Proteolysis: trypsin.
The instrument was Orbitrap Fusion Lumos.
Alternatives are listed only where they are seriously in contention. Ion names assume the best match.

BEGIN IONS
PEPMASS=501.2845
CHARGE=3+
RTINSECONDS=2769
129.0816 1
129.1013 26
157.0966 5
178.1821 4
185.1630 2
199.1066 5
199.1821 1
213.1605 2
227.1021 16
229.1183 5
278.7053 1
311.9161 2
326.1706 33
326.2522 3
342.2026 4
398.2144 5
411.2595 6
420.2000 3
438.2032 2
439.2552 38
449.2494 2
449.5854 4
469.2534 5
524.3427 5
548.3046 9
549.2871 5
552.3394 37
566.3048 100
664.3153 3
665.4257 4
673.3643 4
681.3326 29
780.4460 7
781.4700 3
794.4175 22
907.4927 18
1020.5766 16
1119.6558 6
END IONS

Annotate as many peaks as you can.
398.21 [y3], 469.25 [y4], 566.30 [y5], 681.33 [y6], 794.42 [y7], 907.49 [y8], 1020.58 [y9], 1119.66 [y10], 673.36 [y12^2], 157.10 [b2], 549.29 [y5-17], 664.32 [y6-17], 129.10 [a2], 185.16 [internal VI-28], 199.11 [internal PE-28], 213.16 [internal VI], 227.10 [internal PE], 229.12 [internal EV], 326.17 [internal VPE], 342.20 [internal EVI], 420.20 [internal PANH], 439.26 [internal PEVI], 552.34 [internal PEVII], 665.43 [internal PEVIII]

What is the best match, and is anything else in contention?
GVPEVIIIDPANHK (99%)

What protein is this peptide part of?
Filamin-A (cher, Q9VEN1), residues 387 to 400.

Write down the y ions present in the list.
y3, y4, y5, y6, y7, y8, y9, y10 and y12.